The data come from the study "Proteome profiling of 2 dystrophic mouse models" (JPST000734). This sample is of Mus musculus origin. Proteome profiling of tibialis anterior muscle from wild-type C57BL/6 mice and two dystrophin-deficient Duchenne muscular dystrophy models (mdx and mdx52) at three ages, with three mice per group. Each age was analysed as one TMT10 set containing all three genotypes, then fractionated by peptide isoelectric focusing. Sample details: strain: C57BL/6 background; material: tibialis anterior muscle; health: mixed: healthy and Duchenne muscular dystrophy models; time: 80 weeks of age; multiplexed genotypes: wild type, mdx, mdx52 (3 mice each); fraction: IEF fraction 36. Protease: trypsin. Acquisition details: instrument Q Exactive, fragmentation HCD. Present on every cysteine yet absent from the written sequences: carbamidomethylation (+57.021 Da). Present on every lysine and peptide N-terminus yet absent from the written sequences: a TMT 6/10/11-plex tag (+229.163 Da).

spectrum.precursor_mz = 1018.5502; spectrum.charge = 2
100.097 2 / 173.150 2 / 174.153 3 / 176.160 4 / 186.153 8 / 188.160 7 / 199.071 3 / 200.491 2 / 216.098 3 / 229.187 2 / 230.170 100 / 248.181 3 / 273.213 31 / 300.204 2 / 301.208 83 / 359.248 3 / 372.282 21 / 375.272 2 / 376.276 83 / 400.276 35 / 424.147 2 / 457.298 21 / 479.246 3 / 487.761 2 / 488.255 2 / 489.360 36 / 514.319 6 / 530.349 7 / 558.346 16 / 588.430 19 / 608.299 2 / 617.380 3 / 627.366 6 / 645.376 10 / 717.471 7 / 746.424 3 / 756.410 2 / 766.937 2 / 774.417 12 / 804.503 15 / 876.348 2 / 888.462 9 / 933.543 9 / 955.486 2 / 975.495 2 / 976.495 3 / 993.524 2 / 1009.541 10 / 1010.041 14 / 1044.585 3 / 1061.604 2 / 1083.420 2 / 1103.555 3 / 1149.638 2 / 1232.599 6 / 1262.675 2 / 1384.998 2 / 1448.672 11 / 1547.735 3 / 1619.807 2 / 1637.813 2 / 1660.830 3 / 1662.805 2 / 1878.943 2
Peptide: AVGTSENSQESEVIK
Chance of being right: 99%
PTMs: only the fixed ones
Calculated monoisotopic mass: 2035.0839 Da
Bond coverage: 14 of 14
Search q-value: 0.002
Source protein: Myomesin 2 (Myom2, Q14BI5)
Position in protein: 689-703
Species: Mus musculus
Neutral mass: 2035.086 Da
Fragment ions:
  216.098 internal-SQ
  230.170 whole tag
  273.213 a1+
  301.208 b1+
  359.248 y1-NH3+
  372.282 a2+
  376.276 y1+
  400.276 b2+
  457.298 b3+
  489.360 y2+
  530.349 a4+
  558.346 b4+
  588.430 y3+
  617.380 a5+
  627.366 b5-H2O+
  645.376 b5+
  717.471 y4+
  746.424 a6+
  756.410 b6-H2O+
  774.417 b6+
  804.503 y5+
  888.462 b7+
  933.543 y6+
  975.495 b8+
  1009.541 precursor-H2O++
  1010.041 precursor-NH3++
  1044.585 y7-NH3+
  1061.604 y7+
  1103.555 b9+
  1232.599 b10+
  1262.675 y9+
  1448.672 b12+
  1547.735 b13+
  1619.807 y13-NH3+
  1660.830 b14+